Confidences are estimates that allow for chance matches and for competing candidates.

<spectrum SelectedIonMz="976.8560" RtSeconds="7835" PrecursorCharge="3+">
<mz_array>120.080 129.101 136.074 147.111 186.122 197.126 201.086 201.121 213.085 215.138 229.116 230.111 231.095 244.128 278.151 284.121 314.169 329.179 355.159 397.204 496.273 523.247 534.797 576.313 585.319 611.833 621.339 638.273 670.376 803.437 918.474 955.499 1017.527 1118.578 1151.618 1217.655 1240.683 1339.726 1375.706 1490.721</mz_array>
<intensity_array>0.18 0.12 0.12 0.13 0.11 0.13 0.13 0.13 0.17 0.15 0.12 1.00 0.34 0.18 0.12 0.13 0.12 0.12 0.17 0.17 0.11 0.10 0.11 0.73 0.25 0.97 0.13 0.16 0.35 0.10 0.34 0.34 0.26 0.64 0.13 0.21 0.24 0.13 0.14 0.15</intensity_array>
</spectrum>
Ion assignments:
m/z 129.101: y_1-18
m/z 147.111: y_1
m/z 197.126: b_2
m/z 278.151: y_2
m/z 314.169: int(VVD)
m/z 397.204: int(PTPT)
m/z 496.273: b_5
m/z 576.313: y_5
m/z 803.437: y_7
m/z 918.474: y_8
m/z 955.499: b_10
m/z 1017.527: y_9
m/z 1118.578: y_10
m/z 1151.618: b_12-18
m/z 1217.655: y_11
m/z 1240.683: b_13
m/z 1339.726: b_14
m/z 1375.706: y_13
m/z 1490.721: y_14
Candidate: VPTPTGSTTILTAVVDGTVTVDQVNAIMK, 99%
Calculated mass: 2927.5525 Da; Share of listed intensity explained: 46%; Bonds covered: 15 of 28; Source protein: Glyceraldehyde-3-phosphate dehydrogenase (gap, A0ABX6JJX8); Taxon: Blautia producta

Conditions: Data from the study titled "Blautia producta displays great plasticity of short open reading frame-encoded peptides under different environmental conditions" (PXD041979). The sample was sourced from Blautia producta ATCC 27340 = DSM 2950. The sample: strain: DSM 2950; genome: CP039126; material: cells; time: exponential phase; medium: YCFA; extract: low-molecular-weight fraction, basic depletion (ACN/TEAB). Cleavage enzyme: trypsin. Precursors were fragmented using HCD.